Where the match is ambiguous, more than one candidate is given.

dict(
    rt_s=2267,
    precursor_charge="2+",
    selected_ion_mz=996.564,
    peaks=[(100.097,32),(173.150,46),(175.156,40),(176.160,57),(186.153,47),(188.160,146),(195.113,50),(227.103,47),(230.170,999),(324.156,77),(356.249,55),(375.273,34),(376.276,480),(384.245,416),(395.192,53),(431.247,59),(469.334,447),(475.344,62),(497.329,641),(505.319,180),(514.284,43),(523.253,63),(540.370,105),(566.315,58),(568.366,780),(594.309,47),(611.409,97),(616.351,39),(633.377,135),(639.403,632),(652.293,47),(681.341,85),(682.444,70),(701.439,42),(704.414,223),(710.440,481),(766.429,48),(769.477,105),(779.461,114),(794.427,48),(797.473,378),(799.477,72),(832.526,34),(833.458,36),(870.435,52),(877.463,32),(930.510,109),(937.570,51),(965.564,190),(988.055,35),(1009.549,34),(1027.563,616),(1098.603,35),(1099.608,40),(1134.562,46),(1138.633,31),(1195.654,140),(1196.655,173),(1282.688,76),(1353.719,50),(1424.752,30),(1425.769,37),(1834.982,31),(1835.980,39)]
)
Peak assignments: 195.113 [int(PP)], 227.103 [int(PE)], 230.170 [intact tag], 324.156 [int(PPE)], 356.249 [a2], 376.276 [y1], 384.245 [b2], 395.192 [int(APPE)], 469.334 [a3], 497.329 [b3], 505.319 [y2], 523.253 [int(PPEAQ)], 540.370 [a4], 568.366 [b4], 611.409 [a5], 616.351 [y3-NH3], 633.377 [y3], 639.403 [b5], 652.293 [int(PPEAQE)], 682.444 [a6], 704.414 [y4], 710.440 [b6], 769.477 [a7], 779.461 [b7-H2O], 797.473 [b7], 833.458 [y5], 930.510 [y6], 937.570 [a9], 965.564 [b9], 988.055 [prec-NH3²⁺], 1009.549 [y7-H2O], 1027.563 [y7], 1098.603 [y8], 1099.608 [y8 isotope], 1195.654 [y9], 1196.655 [y9 isotope], 1282.688 [y10], 1353.719 [y11], 1424.752 [y12]
Interpretation: (tmt)-PGLAAASPAPPEAQEK(tmt) (99%)
Elemental formula: C83[13C]8H148N20[15N]2O27
Share of listed intensity explained: 87%
Cleavages seen: 14 of 15
Source protein: Cytochrome c oxidase copper chaperone (Cox17, P56394)
Location: 2-17
Measured neutral mass: 1991.113 Da
Order not shown by the fragments: P1-G2

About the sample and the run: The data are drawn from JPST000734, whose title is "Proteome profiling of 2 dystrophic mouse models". Source organism: Mus musculus. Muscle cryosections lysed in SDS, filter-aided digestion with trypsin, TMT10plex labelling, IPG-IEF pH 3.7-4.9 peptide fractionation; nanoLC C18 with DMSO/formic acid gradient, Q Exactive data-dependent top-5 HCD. Conditions of this sample: strain: C57BL/6 background; material: tibialis anterior muscle; health: mixed: healthy and Duchenne muscular dystrophy models; time: 16 weeks of age; multiplexed genotypes: wild type, mdx, mdx52 (3 mice each); fraction: IEF fraction 60. The digestion used trypsin. Acquisition details: instrument Q Exactive, fragmentation HCD.